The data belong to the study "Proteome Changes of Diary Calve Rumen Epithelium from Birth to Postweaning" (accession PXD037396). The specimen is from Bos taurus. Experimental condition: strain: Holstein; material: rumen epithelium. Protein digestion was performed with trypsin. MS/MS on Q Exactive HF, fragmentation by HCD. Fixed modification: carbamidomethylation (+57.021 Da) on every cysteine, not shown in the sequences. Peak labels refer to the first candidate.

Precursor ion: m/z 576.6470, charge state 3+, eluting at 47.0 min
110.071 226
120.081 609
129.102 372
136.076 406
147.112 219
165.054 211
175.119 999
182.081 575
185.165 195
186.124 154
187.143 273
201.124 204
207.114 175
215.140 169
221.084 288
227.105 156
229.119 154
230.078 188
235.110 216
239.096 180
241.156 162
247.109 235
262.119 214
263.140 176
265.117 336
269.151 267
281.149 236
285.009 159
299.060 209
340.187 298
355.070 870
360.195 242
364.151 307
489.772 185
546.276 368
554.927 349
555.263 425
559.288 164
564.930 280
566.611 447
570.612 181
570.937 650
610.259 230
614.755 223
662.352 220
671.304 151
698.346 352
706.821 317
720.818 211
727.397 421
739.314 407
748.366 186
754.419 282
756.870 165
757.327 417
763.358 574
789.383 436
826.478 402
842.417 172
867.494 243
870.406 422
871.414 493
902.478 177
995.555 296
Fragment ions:
* 147.112 = y1
* 559.288 = y4
* 789.383 = y6
* 902.478 = y7
* 727.397 = b6
* 826.478 = b7
* 129.102 = y1-H2O
* 671.304 = y5-NH3
* 120.081 = b2-H2O^2
* 110.071 = immonium H
Best candidate: KQELLDVLTEHFQK
ID confidence: probable
Molecular formula: C78H126N20O24
Calculated mass: 1726.9254 Da
Mass error: -3.6 ppm
Intensity explained: 16%
Cleavages seen: 5 of 13
From protein: X-ray repair cross-complementing protein 6 (XRCC6, F1MMD5)
Position in protein: 643-656
Taxon: Bos taurus
Observed mass: 1726.919 Da
Order taken from the database: K1-D6, T9-E10, H11-Q13